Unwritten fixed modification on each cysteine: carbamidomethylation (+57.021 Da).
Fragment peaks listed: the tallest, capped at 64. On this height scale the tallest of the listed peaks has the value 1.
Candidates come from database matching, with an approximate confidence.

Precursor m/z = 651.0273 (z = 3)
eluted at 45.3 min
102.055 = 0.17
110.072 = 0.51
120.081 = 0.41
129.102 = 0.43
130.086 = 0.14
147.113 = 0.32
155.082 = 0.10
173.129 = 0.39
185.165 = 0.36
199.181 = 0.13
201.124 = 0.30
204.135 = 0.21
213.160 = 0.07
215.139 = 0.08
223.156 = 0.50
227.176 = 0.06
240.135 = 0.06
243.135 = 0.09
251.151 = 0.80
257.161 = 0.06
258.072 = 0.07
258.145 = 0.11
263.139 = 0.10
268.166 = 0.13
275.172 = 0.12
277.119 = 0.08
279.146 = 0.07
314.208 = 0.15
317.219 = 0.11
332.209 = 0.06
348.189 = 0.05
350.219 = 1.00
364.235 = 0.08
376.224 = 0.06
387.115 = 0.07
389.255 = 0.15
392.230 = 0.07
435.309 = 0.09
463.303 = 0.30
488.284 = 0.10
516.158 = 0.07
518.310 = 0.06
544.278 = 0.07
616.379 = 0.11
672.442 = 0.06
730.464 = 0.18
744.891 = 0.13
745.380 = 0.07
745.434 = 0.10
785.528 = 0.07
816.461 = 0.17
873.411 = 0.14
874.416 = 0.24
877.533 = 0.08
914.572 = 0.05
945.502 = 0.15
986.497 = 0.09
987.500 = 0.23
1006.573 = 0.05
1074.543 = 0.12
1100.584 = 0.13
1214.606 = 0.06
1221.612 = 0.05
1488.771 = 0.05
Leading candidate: VIHLPGLFEEAEKNVQK
Chance of being right: 99%
Modified residues: none; Molecular formula: C89H143N23O26; Monoisotopic mass: 1950.0575 Da; Mass error: +1.3 ppm; Intensity explained: 66%; Bonds covered: 11 of 16; Protein match: Adenylosuccinate synthetase isozyme 2 (ADSS2, P30520); Protein positions: 100-116; Organism: Homo sapiens
Marked peaks: 102.055 [immonium E], 110.072 [immonium H], 120.081 [immonium F], 129.102 [y1-H2O], 130.086 [y1-NH3], 147.113 [y1], 155.082 [internal-PG], 185.165 [a2], 213.160 [b2], 223.156 [internal-IH-CO], 251.151 [internal-IH], 257.161 [y2-H2O], 258.145 [y2-NH3], 268.166 [internal-LPG], 275.172 [y2], 277.119 [internal-FE], 332.209 [b3-H2O], 350.219 [b3], 364.235 [internal-IHL], 435.309 [a4], 463.303 [b4], 488.284 [y4], 544.278 [internal-PGLFE], 616.379 [y5], 730.464 [b7], 744.891 [y13(2+)], 816.461 [y7], 877.533 [b8], 945.502 [y8], 1006.573 [b9], 1074.543 [y9], 1221.612 [y10], 1488.771 [y13]

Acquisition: The material is from Homo sapiens. The sample: clinical group: histologically normal; time: adult; material: B cells; extract: basic reversed-phase peptide fractionation; method: basic reversed-phase fractionation, LTQ Orbitrap Velos; fraction: 17. Fragmentation | HCD.